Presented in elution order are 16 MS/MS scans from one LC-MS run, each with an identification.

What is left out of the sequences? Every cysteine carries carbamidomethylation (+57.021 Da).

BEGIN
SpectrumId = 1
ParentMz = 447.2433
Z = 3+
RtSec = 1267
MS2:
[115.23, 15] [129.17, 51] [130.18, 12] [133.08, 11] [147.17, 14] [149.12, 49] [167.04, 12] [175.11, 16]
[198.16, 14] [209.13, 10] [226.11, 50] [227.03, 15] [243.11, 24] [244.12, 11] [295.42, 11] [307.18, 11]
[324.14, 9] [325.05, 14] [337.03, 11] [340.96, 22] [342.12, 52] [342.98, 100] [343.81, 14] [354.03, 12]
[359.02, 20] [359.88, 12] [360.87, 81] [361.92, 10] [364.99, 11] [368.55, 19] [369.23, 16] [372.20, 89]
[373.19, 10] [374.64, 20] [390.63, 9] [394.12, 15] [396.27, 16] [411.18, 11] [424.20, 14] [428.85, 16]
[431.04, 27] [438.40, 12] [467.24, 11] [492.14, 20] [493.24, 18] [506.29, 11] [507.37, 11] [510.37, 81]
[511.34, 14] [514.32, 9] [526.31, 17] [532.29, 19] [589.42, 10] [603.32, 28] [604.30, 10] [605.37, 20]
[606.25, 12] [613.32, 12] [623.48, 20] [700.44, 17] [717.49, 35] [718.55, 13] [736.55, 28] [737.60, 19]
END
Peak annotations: {"129.17": "y1-18", "147.17": "y1", "226.11": "b2-17", "243.11": "b2", "342.12": "b3", "369.23": "b7(2+)", "372.20": "y3", "373.19": "y3 M+1", "510.37": "b5", "511.34": "b5 M+1", "514.32": "y4-18", "532.29": "y4", "603.32": "y5", "604.30": "y5 M+1", "613.32": "y11(2+)", "623.48": "b6", "717.49": "y6", "718.55": "y6 M+1"}
Peptide call: NKVPALNACPQK 0.99
Calculated mass: 1338.7078 Da | Precursor error: +0.2 ppm | Intensity explained: 39%

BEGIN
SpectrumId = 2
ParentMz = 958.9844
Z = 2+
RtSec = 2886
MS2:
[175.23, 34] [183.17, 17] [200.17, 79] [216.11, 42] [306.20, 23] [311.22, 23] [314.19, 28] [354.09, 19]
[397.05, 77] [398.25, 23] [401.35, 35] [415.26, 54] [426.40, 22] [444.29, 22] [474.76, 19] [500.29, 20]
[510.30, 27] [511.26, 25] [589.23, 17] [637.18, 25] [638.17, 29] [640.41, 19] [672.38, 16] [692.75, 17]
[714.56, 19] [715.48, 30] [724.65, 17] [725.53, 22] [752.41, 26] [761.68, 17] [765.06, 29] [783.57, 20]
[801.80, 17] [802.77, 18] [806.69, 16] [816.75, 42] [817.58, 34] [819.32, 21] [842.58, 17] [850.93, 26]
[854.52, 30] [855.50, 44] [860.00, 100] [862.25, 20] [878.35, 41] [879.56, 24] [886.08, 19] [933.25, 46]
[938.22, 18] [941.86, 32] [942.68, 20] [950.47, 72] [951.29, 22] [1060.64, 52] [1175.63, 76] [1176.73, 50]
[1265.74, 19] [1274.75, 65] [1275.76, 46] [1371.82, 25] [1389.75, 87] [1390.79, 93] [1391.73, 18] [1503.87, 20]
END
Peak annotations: {"175.23": "y1", "183.17": "b2-17", "200.17": "b2", "314.19": "b3", "401.35": "y3", "415.26": "b4", "500.29": "a5", "510.30": "b5-18", "638.17": "y11(2+)", "640.41": "y5-18", "715.48": "y6", "725.53": "b7-17", "802.77": "y14(2+)", "816.75": "y7", "950.47": "precursor-18(2+)", "1060.64": "y9", "1175.63": "y10", "1176.73": "y10 M+1", "1274.75": "y11", "1275.76": "y11 M+1", "1389.75": "y12", "1390.79": "y12 M+1"}
Peptide call: AQNTIDVDDETGEKLIR 0.99
Calculated mass: 1915.9487 Da | Precursor error: +2.9 ppm | Intensity explained: 47%

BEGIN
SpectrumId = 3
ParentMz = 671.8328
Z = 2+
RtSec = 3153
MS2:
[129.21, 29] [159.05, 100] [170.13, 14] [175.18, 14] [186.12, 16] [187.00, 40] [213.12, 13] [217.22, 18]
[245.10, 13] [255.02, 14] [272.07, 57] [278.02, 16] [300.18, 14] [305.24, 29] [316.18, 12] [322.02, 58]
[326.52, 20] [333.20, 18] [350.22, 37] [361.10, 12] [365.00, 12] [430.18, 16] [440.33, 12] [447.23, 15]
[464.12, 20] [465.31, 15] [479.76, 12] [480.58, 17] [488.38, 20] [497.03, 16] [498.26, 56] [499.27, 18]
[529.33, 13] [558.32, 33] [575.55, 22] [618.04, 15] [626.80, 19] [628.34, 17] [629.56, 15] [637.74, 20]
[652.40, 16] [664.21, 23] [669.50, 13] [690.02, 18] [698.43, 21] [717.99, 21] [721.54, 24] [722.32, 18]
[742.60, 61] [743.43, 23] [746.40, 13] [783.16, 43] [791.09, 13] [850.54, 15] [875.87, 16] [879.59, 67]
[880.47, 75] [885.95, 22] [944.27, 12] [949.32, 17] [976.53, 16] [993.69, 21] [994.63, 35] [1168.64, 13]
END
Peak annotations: {"175.18": "y1", "272.07": "y2", "322.02": "a2", "350.22": "b2", "440.33": "y8(2+)", "447.23": "b3-17", "464.12": "b3", "498.26": "y4", "499.27": "y4 M+1", "879.59": "y8", "976.53": "y9-17", "993.69": "y9", "1168.64": "b10"}
Peptide call: WYNPNGLPEPR 0.95
Calculated mass: 1341.6466 Da | Precursor error: +3.3 ppm | Intensity explained: 26%

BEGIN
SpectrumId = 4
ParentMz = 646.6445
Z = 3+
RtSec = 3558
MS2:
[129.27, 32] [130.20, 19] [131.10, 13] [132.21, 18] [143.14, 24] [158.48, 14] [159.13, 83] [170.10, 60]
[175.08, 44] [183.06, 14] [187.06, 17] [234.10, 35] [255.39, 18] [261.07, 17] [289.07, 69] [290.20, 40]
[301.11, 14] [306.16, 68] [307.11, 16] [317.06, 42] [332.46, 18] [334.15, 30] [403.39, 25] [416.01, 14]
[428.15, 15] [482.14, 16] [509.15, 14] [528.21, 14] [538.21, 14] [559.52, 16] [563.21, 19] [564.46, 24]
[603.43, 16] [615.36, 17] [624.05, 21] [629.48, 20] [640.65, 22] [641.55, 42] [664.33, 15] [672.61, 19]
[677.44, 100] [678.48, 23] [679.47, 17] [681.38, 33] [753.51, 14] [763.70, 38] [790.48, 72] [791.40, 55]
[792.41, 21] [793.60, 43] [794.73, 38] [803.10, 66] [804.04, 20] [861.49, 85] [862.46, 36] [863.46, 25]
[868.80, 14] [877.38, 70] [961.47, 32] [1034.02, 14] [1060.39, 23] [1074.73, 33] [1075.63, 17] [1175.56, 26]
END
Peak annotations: {"159.13": "immonium W", "175.08": "y1", "306.16": "a2", "334.15": "b2", "403.39": "y3", "538.21": "y9(2+)", "563.21": "y4", "677.44": "y5", "678.48": "y5 M+1", "790.48": "y6", "803.10": "y14(2+)", "861.49": "y7", "862.46": "y7 M+1", "1074.73": "y9", "1075.63": "y9 M+1", "1175.56": "y10"}
Peptide call: WFEDGKTNVALNCIDR 0.99
Calculated mass: 1936.9101 Da | Precursor error: +0.8 ppm | Intensity explained: 38%

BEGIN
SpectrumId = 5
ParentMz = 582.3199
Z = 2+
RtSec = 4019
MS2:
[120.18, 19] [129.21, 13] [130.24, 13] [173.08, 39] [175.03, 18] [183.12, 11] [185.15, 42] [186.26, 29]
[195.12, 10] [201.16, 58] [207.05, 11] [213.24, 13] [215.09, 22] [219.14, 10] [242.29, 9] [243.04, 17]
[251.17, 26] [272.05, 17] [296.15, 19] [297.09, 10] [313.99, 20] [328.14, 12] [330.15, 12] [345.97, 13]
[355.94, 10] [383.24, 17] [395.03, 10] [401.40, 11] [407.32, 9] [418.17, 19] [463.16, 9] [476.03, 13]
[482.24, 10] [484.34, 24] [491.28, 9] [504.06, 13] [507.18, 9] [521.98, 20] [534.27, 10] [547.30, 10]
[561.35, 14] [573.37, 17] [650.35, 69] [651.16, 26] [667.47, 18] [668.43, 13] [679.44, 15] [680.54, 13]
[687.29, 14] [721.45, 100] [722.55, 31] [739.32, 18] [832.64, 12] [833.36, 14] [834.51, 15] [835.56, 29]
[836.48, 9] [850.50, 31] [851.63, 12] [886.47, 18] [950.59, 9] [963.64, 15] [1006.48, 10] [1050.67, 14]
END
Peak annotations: {"120.18": "immonium F", "129.21": "y1-18", "173.08": "a2", "183.12": "b2-18", "201.16": "b2", "242.29": "y2-18", "296.15": "b3-18", "407.32": "y3", "482.24": "y9(2+)", "573.37": "precursor-18(2+)", "650.35": "y6", "651.16": "y6 M+1", "721.45": "y7", "722.55": "y7 M+1", "739.32": "b8-18", "850.50": "y8", "851.63": "y8 M+1", "886.47": "b9-18", "963.64": "y9", "1050.67": "y10"}
Peptide call: LSLEAGADFIK 0.99
Calculated mass: 1162.6234 Da | Precursor error: +1.6 ppm | Intensity explained: 45%

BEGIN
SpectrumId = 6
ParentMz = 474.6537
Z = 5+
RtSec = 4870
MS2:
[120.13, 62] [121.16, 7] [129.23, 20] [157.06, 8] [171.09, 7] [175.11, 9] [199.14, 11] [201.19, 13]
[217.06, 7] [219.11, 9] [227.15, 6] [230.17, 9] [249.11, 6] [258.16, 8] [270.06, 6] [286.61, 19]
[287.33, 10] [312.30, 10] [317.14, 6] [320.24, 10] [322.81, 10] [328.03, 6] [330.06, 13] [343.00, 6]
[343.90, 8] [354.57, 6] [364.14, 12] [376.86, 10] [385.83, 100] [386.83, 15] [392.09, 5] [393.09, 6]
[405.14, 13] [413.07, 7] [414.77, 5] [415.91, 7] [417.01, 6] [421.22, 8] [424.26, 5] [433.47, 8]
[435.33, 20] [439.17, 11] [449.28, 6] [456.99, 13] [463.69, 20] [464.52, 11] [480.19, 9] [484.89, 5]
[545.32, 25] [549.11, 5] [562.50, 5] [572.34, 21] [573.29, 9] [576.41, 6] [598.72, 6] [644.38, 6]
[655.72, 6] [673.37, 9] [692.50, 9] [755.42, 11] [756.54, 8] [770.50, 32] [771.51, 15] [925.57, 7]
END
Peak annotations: {"120.13": "immonium F", "175.11": "y1", "201.19": "b2", "330.06": "b3", "385.83": "y10(3+) or y6(2+)", "435.33": "y3", "449.28": "a4", "572.34": "y4", "573.29": "y4 M+1", "576.41": "b5", "673.37": "y5", "770.50": "y6", "771.51": "y6 M+1"}
Peptide call: ISEFVFQHLNDIGVPTHFIR 0.90
Calculated mass: 2368.2328 Da | Precursor error: -0.3 ppm | Intensity explained: 40%

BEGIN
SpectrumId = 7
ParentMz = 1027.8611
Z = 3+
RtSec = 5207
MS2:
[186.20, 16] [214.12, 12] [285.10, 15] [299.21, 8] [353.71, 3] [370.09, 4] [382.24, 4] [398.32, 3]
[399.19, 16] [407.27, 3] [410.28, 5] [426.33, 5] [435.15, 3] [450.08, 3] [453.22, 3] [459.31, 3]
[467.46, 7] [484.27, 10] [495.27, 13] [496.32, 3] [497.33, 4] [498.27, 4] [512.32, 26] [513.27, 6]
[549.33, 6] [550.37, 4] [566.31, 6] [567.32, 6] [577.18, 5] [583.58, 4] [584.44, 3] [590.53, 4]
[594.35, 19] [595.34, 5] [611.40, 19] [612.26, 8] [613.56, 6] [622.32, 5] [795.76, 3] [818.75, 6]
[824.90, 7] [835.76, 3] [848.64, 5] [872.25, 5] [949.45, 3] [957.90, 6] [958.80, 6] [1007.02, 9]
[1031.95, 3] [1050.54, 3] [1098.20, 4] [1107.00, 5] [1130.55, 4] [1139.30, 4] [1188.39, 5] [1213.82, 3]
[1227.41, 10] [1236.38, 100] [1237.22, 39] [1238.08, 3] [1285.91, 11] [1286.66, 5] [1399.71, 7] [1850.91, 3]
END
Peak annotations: {"186.20": "a2", "214.12": "b2", "285.10": "b3", "382.24": "b4-17", "399.19": "b4", "453.22": "y8(2+)", "459.31": "y4", "484.27": "a5", "495.27": "b5-17", "496.32": "b5-17 M+1", "512.32": "b5", "513.27": "b5 M+1", "594.35": "b6-17", "595.34": "b6-17 M+1", "611.40": "b6", "612.26": "b6 M+1", "1139.30": "y22(2+)", "1227.41": "b24(2+) or y24-18(2+)", "1236.38": "y24(2+)", "1285.91": "y25(2+)", "1399.71": "y27(2+)"}
Peptide call: NVANIVPPSQPDGAYHGTSSAIEFAVQALK 0.90
Calculated mass: 3080.5567 Da | Precursor error: +1.5 ppm | Intensity explained: 57%

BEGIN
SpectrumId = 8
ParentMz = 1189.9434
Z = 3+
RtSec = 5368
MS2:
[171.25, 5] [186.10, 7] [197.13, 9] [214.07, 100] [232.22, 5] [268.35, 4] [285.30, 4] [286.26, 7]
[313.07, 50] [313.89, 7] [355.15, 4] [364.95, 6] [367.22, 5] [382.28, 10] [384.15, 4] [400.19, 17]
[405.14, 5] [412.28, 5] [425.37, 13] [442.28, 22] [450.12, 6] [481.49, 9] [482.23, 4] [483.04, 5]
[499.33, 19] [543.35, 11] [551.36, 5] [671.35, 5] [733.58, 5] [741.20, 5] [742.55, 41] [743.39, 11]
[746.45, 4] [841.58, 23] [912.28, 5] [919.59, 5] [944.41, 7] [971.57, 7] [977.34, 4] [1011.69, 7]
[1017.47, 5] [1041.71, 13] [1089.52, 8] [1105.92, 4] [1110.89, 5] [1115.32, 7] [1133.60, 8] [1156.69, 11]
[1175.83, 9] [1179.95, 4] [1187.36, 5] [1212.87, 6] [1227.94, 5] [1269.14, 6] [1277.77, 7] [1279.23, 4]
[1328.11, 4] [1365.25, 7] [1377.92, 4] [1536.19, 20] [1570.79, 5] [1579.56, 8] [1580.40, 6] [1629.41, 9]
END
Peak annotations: {"186.10": "a2", "197.13": "b2-17", "214.07": "b2", "232.22": "y2", "285.30": "a3", "313.07": "b3", "412.28": "b4", "425.37": "y4-17", "442.28": "y4", "482.23": "b5-17", "499.33": "b5", "543.35": "y5", "671.35": "y6", "742.55": "y7", "743.39": "y7 M+1", "841.58": "y8", "977.34": "b20(2+)", "1011.69": "y10", "1277.77": "y26(2+)", "1279.23": "b26(2+)"}
Peptide call: VNVVSPGYVVTEGTHTAGIAGSEMEAGLVAQTPLGR 0.90
Calculated mass: 3566.8039 Da | Precursor error: +1.3 ppm | Intensity explained: 54%

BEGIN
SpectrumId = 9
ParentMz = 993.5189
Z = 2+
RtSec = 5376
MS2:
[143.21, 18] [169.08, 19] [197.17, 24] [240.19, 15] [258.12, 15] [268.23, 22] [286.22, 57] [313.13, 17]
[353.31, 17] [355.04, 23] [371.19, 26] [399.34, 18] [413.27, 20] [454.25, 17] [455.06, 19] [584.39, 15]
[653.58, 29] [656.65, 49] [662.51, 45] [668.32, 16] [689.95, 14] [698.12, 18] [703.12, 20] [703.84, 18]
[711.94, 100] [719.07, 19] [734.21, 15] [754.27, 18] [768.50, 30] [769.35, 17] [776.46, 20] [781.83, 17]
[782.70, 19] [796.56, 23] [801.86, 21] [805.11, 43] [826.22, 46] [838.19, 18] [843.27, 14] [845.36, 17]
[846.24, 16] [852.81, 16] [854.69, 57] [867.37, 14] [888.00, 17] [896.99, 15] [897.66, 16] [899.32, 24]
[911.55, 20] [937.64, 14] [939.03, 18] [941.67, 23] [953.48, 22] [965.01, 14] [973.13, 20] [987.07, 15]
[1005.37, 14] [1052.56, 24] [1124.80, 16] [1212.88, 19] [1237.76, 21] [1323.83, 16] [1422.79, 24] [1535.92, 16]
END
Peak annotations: {"197.17": "b2", "240.19": "a3", "268.23": "b3", "454.25": "b5", "668.32": "b7", "711.94": "b14(2+)", "768.50": "b15(2+)", "796.56": "a8", "826.22": "b16(2+)", "854.69": "b17(2+)", "937.64": "b9", "1052.56": "b10", "1237.76": "b12", "1422.79": "b14", "1535.92": "b15"}
Peptide call: VPAADTIRLDANGQIDGLF 0.99
Calculated mass: 1985.0218 Da | Precursor error: +0.7 ppm | Intensity explained: 31%

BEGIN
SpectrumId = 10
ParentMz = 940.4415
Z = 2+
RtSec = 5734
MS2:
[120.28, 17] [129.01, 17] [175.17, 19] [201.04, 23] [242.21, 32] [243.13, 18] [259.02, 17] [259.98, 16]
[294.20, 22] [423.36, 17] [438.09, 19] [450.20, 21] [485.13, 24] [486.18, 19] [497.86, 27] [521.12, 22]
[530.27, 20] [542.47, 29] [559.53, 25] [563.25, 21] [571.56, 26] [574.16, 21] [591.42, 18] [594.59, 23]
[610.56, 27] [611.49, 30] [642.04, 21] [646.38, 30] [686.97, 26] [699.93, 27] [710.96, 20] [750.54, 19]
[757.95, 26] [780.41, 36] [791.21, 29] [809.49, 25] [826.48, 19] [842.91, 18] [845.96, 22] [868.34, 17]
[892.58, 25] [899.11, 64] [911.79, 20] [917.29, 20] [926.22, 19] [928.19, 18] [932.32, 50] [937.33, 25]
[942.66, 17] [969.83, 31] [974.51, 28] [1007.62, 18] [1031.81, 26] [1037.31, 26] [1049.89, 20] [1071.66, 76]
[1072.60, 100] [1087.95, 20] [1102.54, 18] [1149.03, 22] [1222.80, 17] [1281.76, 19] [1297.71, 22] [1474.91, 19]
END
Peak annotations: {"120.28": "immonium F", "242.21": "b3-18", "294.20": "y2", "450.20": "y4", "646.38": "b7", "809.49": "b8", "932.32": "precursor-17(2+)", "974.51": "y8", "1071.66": "y9"}
Peptide call: GSDLTDGYPEFTFGVFK 0.99
Calculated mass: 1878.8676 Da | Precursor error: +0.5 ppm | Intensity explained: 19%

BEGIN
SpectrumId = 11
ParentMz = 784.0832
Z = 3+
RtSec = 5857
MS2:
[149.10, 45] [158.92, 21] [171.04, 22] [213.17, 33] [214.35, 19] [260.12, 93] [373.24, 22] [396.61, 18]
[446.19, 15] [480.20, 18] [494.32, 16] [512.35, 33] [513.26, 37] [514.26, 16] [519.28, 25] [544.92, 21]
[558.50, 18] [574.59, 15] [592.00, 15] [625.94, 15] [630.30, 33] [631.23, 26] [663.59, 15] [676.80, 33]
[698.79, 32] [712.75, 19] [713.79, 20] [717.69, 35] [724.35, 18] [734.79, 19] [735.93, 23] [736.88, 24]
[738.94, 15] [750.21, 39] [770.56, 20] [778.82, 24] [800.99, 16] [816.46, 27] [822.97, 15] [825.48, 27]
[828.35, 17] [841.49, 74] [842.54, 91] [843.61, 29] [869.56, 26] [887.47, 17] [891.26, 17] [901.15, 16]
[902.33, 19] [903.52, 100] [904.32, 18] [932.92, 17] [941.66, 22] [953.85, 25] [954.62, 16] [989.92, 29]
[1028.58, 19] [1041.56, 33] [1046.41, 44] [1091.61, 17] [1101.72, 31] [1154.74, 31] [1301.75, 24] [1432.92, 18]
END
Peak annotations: {"260.12": "b2", "373.24": "b3", "558.50": "y5", "770.56": "y7", "869.56": "y8", "903.52": "y16(2+)", "953.85": "y17(2+)", "989.92": "y18(2+)", "1041.56": "y10", "1046.41": "y19(2+)", "1154.74": "y11", "1301.75": "y12", "1432.92": "y13"}
Peptide call: MQIATPYLMFLGDVPDRLAAK 0.99
Calculated mass: 2349.2225 Da | Precursor error: +2.2 ppm | Intensity explained: 28%

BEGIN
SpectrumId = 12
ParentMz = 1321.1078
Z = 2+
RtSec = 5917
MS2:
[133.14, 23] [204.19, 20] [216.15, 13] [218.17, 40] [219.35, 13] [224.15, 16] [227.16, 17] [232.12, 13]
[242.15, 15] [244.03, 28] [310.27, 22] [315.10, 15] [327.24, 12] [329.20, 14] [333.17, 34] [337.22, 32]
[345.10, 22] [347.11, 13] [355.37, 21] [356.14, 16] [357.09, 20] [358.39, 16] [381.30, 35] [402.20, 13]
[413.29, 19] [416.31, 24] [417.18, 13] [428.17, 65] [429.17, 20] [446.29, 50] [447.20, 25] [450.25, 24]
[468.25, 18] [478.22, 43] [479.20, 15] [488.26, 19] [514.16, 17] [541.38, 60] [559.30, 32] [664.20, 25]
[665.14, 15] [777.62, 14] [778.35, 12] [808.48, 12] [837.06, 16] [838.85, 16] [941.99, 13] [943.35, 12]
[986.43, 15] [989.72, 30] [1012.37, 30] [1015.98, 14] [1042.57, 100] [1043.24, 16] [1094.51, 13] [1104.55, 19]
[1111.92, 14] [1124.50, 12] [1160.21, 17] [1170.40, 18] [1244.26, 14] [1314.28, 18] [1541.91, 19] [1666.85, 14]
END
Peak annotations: {"218.17": "y2", "327.24": "b3-18", "329.20": "y3-18", "345.10": "b3", "347.11": "y3", "428.17": "b4-18", "429.17": "b4-18 M+1", "446.29": "b4", "478.22": "y4", "479.20": "y4 M+1", "541.38": "b5-18", "559.30": "b5", "664.20": "y5", "777.62": "y6", "989.72": "y8", "1666.85": "y15"}
Peptide call: IACTLPFGDGSNGTFNPDLWMEAK 0.90
Calculated mass: 2640.1989 Da | Precursor error: +0.8 ppm | Intensity explained: 33%

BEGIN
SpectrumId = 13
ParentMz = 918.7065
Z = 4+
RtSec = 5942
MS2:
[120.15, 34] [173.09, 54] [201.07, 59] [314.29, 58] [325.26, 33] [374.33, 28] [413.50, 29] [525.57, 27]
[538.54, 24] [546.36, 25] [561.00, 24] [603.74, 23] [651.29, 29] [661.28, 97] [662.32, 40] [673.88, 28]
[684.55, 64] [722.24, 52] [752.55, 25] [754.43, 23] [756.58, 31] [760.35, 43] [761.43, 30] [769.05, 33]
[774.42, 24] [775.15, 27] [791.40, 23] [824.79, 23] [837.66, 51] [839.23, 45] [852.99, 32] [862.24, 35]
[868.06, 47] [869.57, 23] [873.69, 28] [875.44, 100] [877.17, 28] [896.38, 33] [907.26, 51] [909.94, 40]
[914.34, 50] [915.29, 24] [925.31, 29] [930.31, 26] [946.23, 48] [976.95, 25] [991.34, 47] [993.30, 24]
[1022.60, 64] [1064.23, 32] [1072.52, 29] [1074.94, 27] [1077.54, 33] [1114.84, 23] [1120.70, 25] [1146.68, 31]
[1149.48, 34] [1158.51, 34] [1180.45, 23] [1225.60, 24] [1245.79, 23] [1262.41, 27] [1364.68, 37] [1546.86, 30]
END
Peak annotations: {"120.15": "immonium F", "173.09": "a2", "201.07": "b2", "314.29": "b3", "374.33": "y3", "546.36": "y5", "661.28": "y6", "662.32": "y6 M+1", "760.35": "y7", "837.66": "y16(2+)", "862.24": "b15(2+)", "875.44": "y8", "914.34": "precursor-18(4+)", "1022.60": "y9", "1180.45": "y22(2+)", "1245.79": "y23(2+)", "1546.86": "y15"}
Peptide call: SLLMWTDVVHMPAIQFKQPEAGVAFDVDGDQAR 0.90
Calculated mass: 3670.7912 Da | Precursor error: +1.5 ppm | Intensity explained: 36%

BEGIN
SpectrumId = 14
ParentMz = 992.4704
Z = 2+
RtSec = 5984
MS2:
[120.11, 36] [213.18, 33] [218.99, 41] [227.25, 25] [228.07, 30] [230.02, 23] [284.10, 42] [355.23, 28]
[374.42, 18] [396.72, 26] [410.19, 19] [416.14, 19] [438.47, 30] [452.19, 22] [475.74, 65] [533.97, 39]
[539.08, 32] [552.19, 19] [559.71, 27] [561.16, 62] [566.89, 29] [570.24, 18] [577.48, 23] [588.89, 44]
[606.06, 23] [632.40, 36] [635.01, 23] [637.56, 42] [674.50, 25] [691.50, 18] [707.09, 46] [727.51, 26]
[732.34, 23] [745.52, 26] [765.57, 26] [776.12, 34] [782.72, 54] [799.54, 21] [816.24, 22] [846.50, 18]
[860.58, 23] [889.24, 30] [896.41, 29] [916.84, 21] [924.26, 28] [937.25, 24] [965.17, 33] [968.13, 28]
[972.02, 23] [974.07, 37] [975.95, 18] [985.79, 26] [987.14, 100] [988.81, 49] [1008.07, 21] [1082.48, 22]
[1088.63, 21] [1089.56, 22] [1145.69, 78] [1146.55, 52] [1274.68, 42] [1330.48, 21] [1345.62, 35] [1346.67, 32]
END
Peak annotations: {"120.11": "immonium F", "218.99": "b2", "561.16": "y5", "632.40": "y6", "727.51": "y7-18", "745.52": "y7", "860.58": "y8", "896.41": "b9", "1088.63": "y10", "1145.69": "y11", "1146.55": "y11 M+1", "1274.68": "y12", "1345.62": "y13", "1346.67": "y13 M+1"}
Peptide call: AFFDSAAEGLDDLAGSIER 0.99
Calculated mass: 1982.9222 Da | Precursor error: +2.1 ppm | Intensity explained: 27%

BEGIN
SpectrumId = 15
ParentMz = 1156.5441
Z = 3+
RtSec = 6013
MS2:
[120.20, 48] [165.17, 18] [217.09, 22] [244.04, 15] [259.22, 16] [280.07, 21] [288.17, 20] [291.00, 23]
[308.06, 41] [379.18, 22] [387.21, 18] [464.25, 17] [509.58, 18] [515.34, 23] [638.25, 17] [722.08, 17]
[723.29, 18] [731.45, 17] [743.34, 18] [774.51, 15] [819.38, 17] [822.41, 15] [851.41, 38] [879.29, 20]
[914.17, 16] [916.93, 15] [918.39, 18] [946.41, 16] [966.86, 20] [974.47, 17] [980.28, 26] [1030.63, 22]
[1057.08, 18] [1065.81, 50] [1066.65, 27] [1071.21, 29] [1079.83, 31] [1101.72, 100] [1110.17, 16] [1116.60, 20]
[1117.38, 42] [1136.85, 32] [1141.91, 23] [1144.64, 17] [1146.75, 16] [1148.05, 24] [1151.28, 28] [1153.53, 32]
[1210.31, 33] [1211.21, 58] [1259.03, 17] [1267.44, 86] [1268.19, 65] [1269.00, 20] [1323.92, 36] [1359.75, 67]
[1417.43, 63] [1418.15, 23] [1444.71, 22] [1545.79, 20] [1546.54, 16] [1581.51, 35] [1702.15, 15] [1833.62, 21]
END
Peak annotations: {"120.20": "immonium F", "244.04": "y2-18", "280.07": "a2", "308.06": "b2", "379.18": "b3", "723.29": "a7 or y14(2+)", "822.41": "y8 or b8", "879.29": "y9", "1065.81": "y21(2+)", "1136.85": "y23(2+)", "1210.31": "y24(2+)", "1267.44": "b12 or y25(2+)", "1323.92": "y26(2+) or b26(2+)", "1444.71": "y14"}
Peptide call: FCASGLDAINFAAAQVMAGQHDLTVGGGVESMSR 0.90
Calculated mass: 3466.6068 Da | Precursor error: +1.1 ppm | Intensity explained: 26%

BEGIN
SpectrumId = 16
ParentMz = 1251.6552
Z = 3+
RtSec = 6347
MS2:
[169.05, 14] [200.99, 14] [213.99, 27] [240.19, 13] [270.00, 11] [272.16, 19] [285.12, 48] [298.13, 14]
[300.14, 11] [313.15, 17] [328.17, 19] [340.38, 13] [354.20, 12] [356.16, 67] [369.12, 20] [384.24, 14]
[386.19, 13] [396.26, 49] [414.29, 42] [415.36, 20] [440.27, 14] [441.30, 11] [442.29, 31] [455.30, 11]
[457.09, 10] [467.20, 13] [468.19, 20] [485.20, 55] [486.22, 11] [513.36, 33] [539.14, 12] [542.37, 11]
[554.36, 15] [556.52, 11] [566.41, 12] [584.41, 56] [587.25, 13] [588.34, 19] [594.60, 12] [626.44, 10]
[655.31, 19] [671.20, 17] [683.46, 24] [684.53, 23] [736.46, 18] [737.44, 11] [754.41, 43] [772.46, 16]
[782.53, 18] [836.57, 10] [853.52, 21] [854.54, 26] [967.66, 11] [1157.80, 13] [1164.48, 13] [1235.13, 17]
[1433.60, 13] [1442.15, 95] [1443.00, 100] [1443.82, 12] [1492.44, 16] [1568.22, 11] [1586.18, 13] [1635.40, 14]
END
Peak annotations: {"213.99": "b3", "285.12": "b4", "328.17": "a5", "356.16": "b5", "467.20": "b6-18", "485.20": "b6", "486.22": "b6 M+1", "513.36": "b12(2+)", "566.41": "b7-18", "584.41": "b7", "587.25": "y5", "671.20": "b8", "754.41": "b9-18", "772.46": "b9", "853.52": "b10-18", "1164.48": "y10", "1235.13": "y23(2+)", "1442.15": "y27(2+)"}
Peptide call: AAAAAEVSTVPGFLGVIESPEHAVTIADEIGYPVMIK 0.90
Calculated mass: 3751.9383 Da | Precursor error: +1.5 ppm | Intensity explained: 41%

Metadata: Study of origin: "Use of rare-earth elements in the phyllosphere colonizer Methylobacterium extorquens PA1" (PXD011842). Sample: Methylorubrum extorquens PA1. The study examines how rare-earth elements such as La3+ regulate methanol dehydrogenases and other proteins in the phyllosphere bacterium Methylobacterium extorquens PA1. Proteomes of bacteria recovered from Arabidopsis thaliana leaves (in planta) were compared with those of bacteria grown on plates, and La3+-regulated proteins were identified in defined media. The sample: strain: PA1; material: bacterial cells. Digestion: trypsin. MS2 spectra: HCD, acquired on Orbitrap Fusion. Fragments were measured at unit resolution, so match them within 0.5 m/z.